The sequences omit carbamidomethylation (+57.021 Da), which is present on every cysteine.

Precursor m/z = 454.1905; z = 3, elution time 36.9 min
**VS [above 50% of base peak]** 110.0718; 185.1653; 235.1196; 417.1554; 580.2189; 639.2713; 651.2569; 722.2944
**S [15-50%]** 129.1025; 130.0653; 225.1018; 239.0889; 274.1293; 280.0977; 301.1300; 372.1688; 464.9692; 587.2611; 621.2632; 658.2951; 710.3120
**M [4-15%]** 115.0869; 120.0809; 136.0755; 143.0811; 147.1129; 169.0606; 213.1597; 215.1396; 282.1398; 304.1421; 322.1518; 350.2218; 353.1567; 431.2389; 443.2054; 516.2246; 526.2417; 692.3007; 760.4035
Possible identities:
1. HPSWMAAYHM[Oxidation]N (99%)
Mods: oxidation on M10 | Elemental formula: C60H81N17O16S2 | Monoisotopic mass: 1359.5489 Da | Precursor mass error: +0.6 ppm | Cleavages seen: 7 of 10 | From protein: Probable ATP-dependent RNA helicase DDX20 (DDX20, Q9UHI6) | Protein's organism: Homo sapiens | Observed mass: 1359.550 Da | Residues whose order the peaks leave open: H1-P2, W4-M5, M10-N11
Peak labels: 280.0977 y2, 417.1554 y3, 580.2189 y4, 651.2569 y5, 722.2944 y6, 235.1196 b2, 322.1518 b3, 639.2713 b5, 710.3120 b6, 353.1567 y3-CH4SO, 516.2246 y4-CH4SO, 587.2611 y5-CH4SO, 658.2951 y6-CH4SO, 304.1421 b3-H2O, 621.2632 b5-H2O, 692.3007 b6-H2O, 115.0869 int(AA-CO), 143.0811 int(AA), 301.1300 int(YH), 372.1688 int(AYH), 443.2054 int(AAYH), 110.0718 imm(H), 136.0755 imm(Y)

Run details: Organism: Homo sapiens. Precursors were fragmented using HCD.